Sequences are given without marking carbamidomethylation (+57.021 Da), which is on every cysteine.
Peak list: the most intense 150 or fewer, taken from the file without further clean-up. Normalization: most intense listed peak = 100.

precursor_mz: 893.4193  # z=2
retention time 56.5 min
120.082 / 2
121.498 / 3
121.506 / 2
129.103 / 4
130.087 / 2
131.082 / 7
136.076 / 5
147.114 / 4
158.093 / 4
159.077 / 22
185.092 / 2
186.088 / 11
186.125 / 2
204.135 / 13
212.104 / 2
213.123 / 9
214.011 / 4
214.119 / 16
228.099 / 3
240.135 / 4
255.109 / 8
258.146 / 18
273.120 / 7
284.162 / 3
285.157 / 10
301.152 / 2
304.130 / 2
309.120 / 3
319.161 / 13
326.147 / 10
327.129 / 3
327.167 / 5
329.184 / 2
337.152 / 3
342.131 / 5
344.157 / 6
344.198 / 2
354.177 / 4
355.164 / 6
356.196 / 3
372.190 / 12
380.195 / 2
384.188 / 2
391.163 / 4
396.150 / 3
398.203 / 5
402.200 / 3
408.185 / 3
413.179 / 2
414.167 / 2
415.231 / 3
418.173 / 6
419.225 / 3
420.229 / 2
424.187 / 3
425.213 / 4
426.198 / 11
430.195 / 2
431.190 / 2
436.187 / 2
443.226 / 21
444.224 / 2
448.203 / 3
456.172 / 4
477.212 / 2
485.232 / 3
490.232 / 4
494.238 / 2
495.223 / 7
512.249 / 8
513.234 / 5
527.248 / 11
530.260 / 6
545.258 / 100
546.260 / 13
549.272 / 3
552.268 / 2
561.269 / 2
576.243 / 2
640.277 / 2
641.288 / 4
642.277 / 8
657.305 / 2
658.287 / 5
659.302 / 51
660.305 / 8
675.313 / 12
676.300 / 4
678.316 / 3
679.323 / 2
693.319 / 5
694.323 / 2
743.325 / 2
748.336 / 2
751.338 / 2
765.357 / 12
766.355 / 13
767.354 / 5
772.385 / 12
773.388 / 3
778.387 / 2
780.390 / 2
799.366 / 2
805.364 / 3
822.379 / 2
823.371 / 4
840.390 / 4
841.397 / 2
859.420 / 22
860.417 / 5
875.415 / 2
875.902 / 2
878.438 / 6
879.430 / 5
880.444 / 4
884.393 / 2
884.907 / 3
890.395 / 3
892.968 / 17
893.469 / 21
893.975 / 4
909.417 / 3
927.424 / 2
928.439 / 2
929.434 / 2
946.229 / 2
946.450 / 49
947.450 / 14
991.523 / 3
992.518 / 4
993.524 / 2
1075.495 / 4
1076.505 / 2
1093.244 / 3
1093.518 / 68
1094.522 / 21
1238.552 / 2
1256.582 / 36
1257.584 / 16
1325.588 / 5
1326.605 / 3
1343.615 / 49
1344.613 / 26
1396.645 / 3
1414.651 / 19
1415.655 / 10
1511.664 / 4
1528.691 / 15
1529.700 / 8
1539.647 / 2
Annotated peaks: 147.11: y1, 204.14: y2, 319.16: y3, 448.20: y4, 545.26: y5, 659.30: y6, 772.39: y7, 859.42: y8, 946.45: y9, 1093.52: y10, 1256.58: y11, 1343.62: y12, 1414.65: y13, 1528.69: y14, 159.08: b2, 258.15: b3, 372.19: b4, 443.23: b5, 530.26: b6, 693.32: b7, 840.39: b8, 927.42: b9, 129.10: y1-H2O, 130.09: y1-NH3, 186.13: y2-H2O, 301.15: y3-H2O, 430.20: y4-H2O, 527.25: y5-H2O, 641.29: y6-H2O, 642.28: y6-NH3, 928.44: y9-H2O, 1396.65: y13-H2O, 1511.66: y14-NH3, 240.14: b3-H2O, 354.18: b4-H2O, 355.16: b4-NH3, 425.21: b5-H2O, 426.20: b5-NH3, 512.25: b6-H2O, 513.23: b6-NH3, 675.31: b7-H2O, 676.30: b7-NH3, 822.38: b8-H2O, 823.37: b8-NH3, 909.42: b9-H2O, 131.08: a2, 415.23: a5, 884.91: parent-NH3++, 158.09: int NA-CO, 186.09: int NA, 212.10: int NP, 214.12: int VN, 255.11: int NAS-H2O, 273.12: int NAS, 285.16: int AVN, 342.13: int PED, 356.20: int AVNA, 402.20: int SSIN, 436.19: int NASY, 456.17: int NPED, 120.08: F immonium, 136.08: Y immonium, 546.26: y5 13C, 660.31: y6 13C, 694.32: b7 13C, 773.39: y7 13C, 841.40: b8 13C, 860.42: y8 13C, 929.43: y9-H2O 13C, 947.45: y9 13C, 1094.52: y10 13C, 1257.58: y11 13C, 1344.61: y12 13C, 1415.66: y13 13C, 1529.70: y14 13C
Peptide: SAVNASYFSSINPEDGK (secure, 99%)
PTMs: none
Formula: C77H116N20O29
Calculated mass: 1784.8217 Da
Bond coverage: 15 of 16
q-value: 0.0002
Taxon: Danio rerio
Measured neutral mass: 1784.824 Da
Stretches of unproven order: S1-A2

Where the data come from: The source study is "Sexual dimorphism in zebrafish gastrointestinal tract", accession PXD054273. Organism(s): Danio rerio. Sample conditions: material: gastrointestinal tract. Proteolysis was carried out with trypsin. Measured on Q Exactive HF (HCD).